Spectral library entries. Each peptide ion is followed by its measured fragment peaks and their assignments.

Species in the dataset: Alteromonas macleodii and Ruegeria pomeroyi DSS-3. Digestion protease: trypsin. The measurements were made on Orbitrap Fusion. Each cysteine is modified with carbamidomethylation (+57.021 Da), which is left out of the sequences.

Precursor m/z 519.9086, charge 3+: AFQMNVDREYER
158.092	6.1 = y1-NH3
165.102	8.2
167.081	17.2
175.119	46.9 = y1
184.108	6.8
186.124	5.5
191.118	100.0 = a2
214.100	4.5
215.085	4.2
219.113	17.8 = b2
243.079	5.2
246.090	6.5 = int MN
276.134	8.7 = int FQ
304.161	4.4 = y2
347.171	5.4 = b3
357.122	11.7
376.687	41.3 = y5++
434.202	10.3 = y6++
441.203	14.2
467.225	14.1 = y3
483.735	8.3 = y7++
532.244	7.4 = y8-NH3++
540.757	28.0 = y8++
578.257	5.4 = y4-H2O
596.267	10.0 = y4
606.276	83.7 = y9++
652.788	8.5
661.301	21.3 = y10-H2O++
661.794	66.7 = y10-NH3++
670.305	92.1 = y10++
735.341	7.6 = y5-NH3
743.840	11.9 = y11++
752.368	4.4 = y5
850.369	16.5 = y6-NH3
949.434	5.9 = y7-NH3
1020.461	4.1
1037.435	5.5
1063.480	9.8 = y8-NH3
1148.468	4.5
1165.492	7.0
Confidence: 0.99